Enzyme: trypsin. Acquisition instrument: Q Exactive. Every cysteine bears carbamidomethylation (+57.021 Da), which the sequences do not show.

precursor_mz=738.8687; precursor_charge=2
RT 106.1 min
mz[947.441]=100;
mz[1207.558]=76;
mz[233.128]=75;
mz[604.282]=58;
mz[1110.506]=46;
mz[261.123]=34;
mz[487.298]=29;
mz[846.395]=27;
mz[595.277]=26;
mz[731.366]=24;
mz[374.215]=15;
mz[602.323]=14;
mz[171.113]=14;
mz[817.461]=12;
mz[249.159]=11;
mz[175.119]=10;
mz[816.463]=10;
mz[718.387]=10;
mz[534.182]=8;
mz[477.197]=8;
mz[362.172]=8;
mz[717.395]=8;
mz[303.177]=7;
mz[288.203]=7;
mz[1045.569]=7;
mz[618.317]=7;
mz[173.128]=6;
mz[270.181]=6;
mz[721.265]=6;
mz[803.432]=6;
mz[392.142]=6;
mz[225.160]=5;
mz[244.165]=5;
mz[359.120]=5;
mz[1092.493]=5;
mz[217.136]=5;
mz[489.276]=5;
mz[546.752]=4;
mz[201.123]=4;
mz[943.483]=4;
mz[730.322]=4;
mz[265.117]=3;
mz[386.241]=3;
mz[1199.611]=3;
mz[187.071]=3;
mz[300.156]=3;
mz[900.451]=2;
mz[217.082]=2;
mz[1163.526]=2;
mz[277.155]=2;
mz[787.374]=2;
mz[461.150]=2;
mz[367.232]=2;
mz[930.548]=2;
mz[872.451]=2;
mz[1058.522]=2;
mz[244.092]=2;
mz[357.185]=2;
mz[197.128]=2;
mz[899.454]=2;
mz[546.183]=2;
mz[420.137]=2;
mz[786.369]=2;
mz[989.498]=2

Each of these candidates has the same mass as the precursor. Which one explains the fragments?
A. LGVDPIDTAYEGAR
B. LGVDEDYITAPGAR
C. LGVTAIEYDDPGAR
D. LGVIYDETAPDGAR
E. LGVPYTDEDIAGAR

E; LGVPYTDEDIAGAR.

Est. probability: 0.99
What each peak is: 175.119 (y1), 303.177 (y3), 374.215 (y4), 487.298 (y5), 602.323 (y6), 731.366 (y7), 846.395 (y8), 947.441 (y9), 1110.506 (y10), 1207.558 (y11), 604.282 (y11(2+)), 171.113 (b2), 270.181 (b3), 367.232 (b4), 357.185 (y4-17), 1092.493 (y10-18), 546.752 (y10-18(2+)), 595.277 (y11-18(2+)), 197.128 (int VP), 217.082 (int TD), 233.128 (int PY-28), 261.123 (int PY), 265.117 (int YT), 300.156 (int DIA), 362.172 (int PYT), 461.150 (int TDED), 477.197 (int PYTD), 721.265 (int PYTDED)